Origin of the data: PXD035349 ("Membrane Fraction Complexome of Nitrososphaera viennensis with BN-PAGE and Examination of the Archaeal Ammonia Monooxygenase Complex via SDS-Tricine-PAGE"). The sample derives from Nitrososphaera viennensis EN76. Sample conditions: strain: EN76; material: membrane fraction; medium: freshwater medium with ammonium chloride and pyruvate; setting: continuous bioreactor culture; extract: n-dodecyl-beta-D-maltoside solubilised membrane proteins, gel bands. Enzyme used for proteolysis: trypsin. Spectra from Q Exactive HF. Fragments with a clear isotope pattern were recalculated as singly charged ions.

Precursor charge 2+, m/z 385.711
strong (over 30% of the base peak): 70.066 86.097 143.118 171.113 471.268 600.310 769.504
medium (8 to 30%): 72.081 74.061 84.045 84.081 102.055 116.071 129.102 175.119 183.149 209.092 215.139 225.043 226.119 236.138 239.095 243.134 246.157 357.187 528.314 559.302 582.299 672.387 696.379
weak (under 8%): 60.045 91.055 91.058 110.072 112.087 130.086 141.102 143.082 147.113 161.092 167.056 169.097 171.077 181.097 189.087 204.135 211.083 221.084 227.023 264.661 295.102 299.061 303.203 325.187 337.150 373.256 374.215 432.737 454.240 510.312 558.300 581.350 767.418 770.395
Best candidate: GLEPQAR (confident, 99%)
Elemental formula: C32H55N11O11; Share of listed intensity explained: 59%; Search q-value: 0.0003; Protein match: DUF4149 domain-containing protein (NVIE_018900, A0A060HSK5); Residues: 51-57; Taxon: Nitrososphaera viennensis; Neutral mass: 769.407 Da; Residues the ladder does not order: G1-L2
Matched peaks: 70.066 imm. P; 84.045 imm. E-H2O; 86.097 imm. L/I; 102.055 imm. E; 112.087 imm. R-NH3; 143.118 a_2; 171.113 b_2; 175.119 y_1; 215.139 int(LE-CO); 226.119 int(PQ); 236.138 y_4²⁺; 243.134 int(LE); 246.157 y_2; 357.187 y_3-NH3; 374.215 y_3; 454.240 y_4-NH3; 471.268 y_4; 582.299 y_5-H2O; 600.310 y_5